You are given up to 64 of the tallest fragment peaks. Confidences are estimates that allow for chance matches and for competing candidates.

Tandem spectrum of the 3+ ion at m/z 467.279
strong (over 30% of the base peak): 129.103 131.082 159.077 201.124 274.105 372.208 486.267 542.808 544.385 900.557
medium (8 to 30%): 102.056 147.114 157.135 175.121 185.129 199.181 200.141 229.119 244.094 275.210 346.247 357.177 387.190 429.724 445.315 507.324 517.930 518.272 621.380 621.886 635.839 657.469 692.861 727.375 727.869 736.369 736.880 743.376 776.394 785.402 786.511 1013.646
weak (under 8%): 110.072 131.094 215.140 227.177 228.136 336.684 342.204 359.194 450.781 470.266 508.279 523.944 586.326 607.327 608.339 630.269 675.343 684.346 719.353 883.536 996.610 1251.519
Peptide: SADILNEIVVAKK (confident)
Chemical formula: C62H110N16O20
Monoisotopic mass: 1398.8082 Da
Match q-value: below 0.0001
Taxon: Acididesulfobacillus acetoxydans
Measured neutral mass: 1398.815 Da
Order not fixed by the main ion series: S1-A2
Assigned peaks: 131.082 is a2, 201.124 is int DI-CO, 544.385 is y5, 900.557 is y8, 159.077 is b2, 129.103 is y1-H2O, 274.105 is b3, 445.315 is y4, 1013.646 is y9, 229.119 is int DI, 507.324 is y9^2+, 346.247 is y3, 102.056 is Imm-E, 657.469 is y6, 786.511 is y7, 200.141 is int AK, 357.177 is int LNE, 147.114 is y1, 621.886 is y11^2+ iso1, 621.380 is y11^2+, 199.181 is int IL-CO, 275.210 is y2, 244.094 is int NE, 387.190 is b4, 450.781 is y8^2+, 227.177 is int IL, 883.536 is y8-NH3, 228.136 is int LN, 359.194 is a4, 996.610 is y9-NH3, 342.204 is int DIL, 470.266 is int ILNE

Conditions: This one is from Acididesulfobacillus acetoxydans. Recorded for this sample: strain: DSM 29876; material: cells; medium: anoxic basal medium with glycerol and yeast extract; time: mid-exponential phase; treatment: sulfate as electron acceptor (20 mM sulfate). Proteins were digested with trypsin. Acquisition details: instrument Orbitrap Exploris 480, fragmentation HCD.